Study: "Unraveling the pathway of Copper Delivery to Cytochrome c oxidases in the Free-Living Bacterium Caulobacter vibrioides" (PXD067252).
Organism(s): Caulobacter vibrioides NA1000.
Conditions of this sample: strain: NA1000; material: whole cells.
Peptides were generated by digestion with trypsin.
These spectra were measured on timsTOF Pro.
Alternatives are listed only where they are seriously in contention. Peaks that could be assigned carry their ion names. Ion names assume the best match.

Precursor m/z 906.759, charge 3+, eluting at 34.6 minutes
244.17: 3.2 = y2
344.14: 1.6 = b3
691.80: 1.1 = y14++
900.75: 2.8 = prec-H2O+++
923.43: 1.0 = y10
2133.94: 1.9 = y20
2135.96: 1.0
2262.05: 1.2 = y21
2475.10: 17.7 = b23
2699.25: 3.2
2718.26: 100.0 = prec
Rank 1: LDDLKVDNLYFENTDGGHANGADPK (strong)
Observed mass: 2717.255 Da
Residues the ladder does not order: L1-D3, V6-F11, E12-D15, G16-D23, P24-K25